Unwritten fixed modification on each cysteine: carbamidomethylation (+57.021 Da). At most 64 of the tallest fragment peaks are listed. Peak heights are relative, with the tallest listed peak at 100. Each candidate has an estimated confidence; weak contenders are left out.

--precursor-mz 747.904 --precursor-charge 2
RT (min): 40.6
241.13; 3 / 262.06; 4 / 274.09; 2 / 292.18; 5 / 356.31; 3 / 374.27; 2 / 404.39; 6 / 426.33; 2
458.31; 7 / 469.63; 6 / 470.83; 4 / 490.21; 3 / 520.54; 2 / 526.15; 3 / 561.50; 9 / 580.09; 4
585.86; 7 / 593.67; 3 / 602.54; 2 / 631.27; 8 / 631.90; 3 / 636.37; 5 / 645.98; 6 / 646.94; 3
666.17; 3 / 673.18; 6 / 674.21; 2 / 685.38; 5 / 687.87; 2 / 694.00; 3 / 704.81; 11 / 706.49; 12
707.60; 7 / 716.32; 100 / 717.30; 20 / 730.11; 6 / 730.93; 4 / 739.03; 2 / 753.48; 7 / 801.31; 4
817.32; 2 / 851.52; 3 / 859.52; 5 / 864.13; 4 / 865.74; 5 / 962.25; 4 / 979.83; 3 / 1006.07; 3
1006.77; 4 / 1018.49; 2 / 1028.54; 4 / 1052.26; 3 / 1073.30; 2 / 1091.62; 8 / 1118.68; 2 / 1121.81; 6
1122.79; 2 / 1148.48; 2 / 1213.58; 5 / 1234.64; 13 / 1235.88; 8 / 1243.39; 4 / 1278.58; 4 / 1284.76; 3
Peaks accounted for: 404.39 -> y4 | 631.27 -> y6 +KV | 859.52 -> y8 +ID | 561.50 -> y10++ +DF | 1234.64 -> y11 +L | 374.27 -> b3 +M[Oxidation]IL | 636.37 -> b5 +DF | 1091.62 -> b9 | 356.31 -> b3-H2O | 739.03 -> parent-H2O++
Likeliest peptide: M[Oxidation]ILDFIDKVGEAK (99%)
Formula: C67H111N15O21S
Calculated monoisotopic mass: 1493.7800 Da
Intensity explained: 15%
From protein: ATP synthase subunit b (atpF_2, A0A1F2PGY2)
Residues: 156-168
Observed mass: 1493.793 Da

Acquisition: Species in the dataset: Acetobacterium wieringae and Anaerotignum neopropionicum DSM 3847. Sample conditions: strain: Acetobacterium wieringae strain JM + Anaerotignum neopropionicum DSM 3847; material: cell pellet; treatment: carbon monoxide with 20 mM acetate; medium: basal medium with 1 mM formate, 0.1 g/L yeast extract, 20 mM acetate, CO/N2/CO2 (50:30:20) headspace; time: day 15; extract: SDS lysate, in-gel trypsin digest; fraction: gel slice 4. Proteins were subjected to digestion with trypsin. Mass spectrometer: LTQ Orbitrap. Fragmentation method: CID. MS2 resolution: low (0.5 m/z tolerance).